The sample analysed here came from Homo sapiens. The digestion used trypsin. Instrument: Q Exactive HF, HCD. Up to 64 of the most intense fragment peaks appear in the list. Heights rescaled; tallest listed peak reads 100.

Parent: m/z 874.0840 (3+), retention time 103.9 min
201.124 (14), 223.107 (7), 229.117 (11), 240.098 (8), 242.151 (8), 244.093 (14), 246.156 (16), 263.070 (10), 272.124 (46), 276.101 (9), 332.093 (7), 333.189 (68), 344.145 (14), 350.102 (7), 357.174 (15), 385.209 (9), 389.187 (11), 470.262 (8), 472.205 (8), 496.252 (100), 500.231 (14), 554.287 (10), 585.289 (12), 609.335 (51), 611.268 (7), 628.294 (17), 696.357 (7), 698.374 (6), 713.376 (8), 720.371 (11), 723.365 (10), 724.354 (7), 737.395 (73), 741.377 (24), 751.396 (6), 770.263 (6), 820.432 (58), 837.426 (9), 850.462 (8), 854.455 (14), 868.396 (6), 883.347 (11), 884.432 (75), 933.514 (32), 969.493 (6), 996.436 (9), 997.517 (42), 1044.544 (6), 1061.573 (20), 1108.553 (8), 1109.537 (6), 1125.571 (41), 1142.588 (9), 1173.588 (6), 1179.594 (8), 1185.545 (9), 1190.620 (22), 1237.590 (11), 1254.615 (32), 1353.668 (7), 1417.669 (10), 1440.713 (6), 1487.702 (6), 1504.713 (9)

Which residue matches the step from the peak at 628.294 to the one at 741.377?
The interval measures 113.083 and matches leucine or isoleucine (L/I), residue mass 113.084.

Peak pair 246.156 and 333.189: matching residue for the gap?
The spacing comes out at 87.033. That corresponds to serine (S), residue mass 87.032.

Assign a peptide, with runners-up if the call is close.
GVDLDQLLDM(+15.99)SYEQLM(+15.99)QLYSAR, 0.99

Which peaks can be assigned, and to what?
246.156 -> y2, 333.189 -> y3, 496.252 -> y4, 609.335 -> y5, 737.395 -> y6, 884.432 -> y7, 997.517 -> y8, 1125.571 -> y9, 1254.615 -> y10, 1417.669 -> y11, 1504.713 -> y12, 272.124 -> b3, 385.209 -> b4, 500.231 -> b5, 628.294 -> b6, 741.377 -> b7, 854.455 -> b8, 969.493 -> b9, 720.371 -> y6-NH3, 820.432 -> y7-CH4SO, 933.514 -> y8-CH4SO, 1061.573 -> y9-CH4SO, 1108.553 -> y9-NH3, 554.287 -> y9-H2O++, 1190.620 -> y10-CH4SO, 1237.590 -> y10-NH3, 1440.713 -> y12-CH4SO, 611.268 -> b6-NH3, 723.365 -> b7-H2O, 724.354 -> b7-NH3, 1185.545 -> b11-H2O, 201.124 -> int DL-CO, 229.117 -> int DL, 242.151 -> int QL, 244.093 -> int DQ, 263.070 -> int DM(+15.99), 276.101 -> int M(+15.99)Q, 332.093 -> int DM(+15.99)S-H2O, 344.145 -> int DLD, 350.102 -> int DM(+15.99)S, 389.187 -> int QLM(+15.99), 470.262 -> int LDQL, 472.205 -> int DLDQ

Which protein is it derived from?
Small ribosomal subunit protein uS19 (RPS15, P62841), residues 19 to 40.